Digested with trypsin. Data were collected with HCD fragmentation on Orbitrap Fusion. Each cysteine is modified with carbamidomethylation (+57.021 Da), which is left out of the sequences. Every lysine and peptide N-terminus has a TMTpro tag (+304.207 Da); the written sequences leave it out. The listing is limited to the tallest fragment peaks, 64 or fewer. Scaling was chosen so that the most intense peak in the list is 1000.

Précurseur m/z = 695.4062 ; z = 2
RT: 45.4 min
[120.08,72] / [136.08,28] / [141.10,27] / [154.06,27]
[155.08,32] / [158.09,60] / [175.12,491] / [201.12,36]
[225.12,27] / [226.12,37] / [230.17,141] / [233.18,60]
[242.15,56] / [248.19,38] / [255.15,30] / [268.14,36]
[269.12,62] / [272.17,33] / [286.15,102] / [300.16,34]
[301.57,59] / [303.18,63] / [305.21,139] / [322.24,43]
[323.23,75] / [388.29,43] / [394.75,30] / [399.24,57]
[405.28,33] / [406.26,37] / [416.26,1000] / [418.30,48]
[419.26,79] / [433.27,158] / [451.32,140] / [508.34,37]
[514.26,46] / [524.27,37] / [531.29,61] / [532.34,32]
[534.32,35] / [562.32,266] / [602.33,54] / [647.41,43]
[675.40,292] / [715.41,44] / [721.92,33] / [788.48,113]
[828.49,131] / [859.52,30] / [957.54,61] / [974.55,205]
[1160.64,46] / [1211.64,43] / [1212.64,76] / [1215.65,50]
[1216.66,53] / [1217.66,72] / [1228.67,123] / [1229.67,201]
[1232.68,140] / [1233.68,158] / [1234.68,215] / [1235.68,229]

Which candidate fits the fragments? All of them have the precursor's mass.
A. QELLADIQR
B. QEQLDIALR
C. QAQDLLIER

Select A (QELLADIQR). The b and y ions that match come to 14 for A, 5 for B and 3 for C.

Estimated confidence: very high, 99%
Interpreted peaks: 158.09 (y1-NH3) | 175.12 (y1) | 242.15 (internal IQ) | 286.15 (y2-NH3) | 300.16 (internal LAD) | 303.18 (y2) | 305.21 (cleaved tag) | 399.24 (y3-NH3) | 405.28 (a1) | 416.26 (y3) | 433.27 (b1) | 514.26 (y4-NH3) | 531.29 (y4) | 534.32 (a2) | 562.32 (b2) | 602.33 (y5) | 647.41 (a3) | 675.40 (b3) | 715.41 (y6) | 788.48 (b4) | 828.49 (y7) | 859.52 (b5) | 957.54 (y8) | 974.55 (b6)